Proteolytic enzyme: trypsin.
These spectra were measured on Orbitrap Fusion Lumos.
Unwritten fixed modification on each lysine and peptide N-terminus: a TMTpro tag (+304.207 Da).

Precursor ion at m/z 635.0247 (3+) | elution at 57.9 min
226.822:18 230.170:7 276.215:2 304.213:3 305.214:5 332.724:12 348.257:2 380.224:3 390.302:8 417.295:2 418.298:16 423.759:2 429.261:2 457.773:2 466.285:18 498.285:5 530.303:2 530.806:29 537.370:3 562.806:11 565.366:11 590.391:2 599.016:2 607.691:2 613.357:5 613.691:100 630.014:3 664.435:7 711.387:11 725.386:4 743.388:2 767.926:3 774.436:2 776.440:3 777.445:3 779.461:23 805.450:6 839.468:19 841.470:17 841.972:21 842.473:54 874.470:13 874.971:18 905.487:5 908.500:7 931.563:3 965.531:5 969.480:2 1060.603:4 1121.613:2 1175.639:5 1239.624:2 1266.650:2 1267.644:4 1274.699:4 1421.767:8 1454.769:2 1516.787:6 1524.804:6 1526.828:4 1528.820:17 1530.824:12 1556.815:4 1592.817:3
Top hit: IFVDEGPSM[Oxidation]KR (confident, 99%)
PTMs: oxidation on M9
Molecular formula: C72[13C]14H141N17[15N]4O24S
Precursor error: -0.4 ppm
Backbone bonds with an ion: 7 of 10
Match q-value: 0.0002
Stretches of unproven order: P7-M9, K10-R11
Ion assignments:
- parent-CH4SO+++, 613.691
- y7-CH4SO++, 530.806
- b4, 779.461
- y6-CH4SO++, 466.285
- b1, 418.298
- y7++, 562.806
- b2, 565.366
- y10-CH4SO++, 711.387
- a1, 390.302
- y10-CH4SO, 1421.767
- b5, 908.500
- b3, 664.435
- tag ion, 305.214
- y6++, 498.285
- b6, 965.531
- y8-CH4SO, 1175.639
- y9-CH4SO, 1274.699
- y7-CH4SO, 1060.603
- y6-CH4SO, 931.563
- y2++, 304.213
- a2, 537.370
- y10++, 743.388
- y2-NH3, 590.391
- y8, 1239.624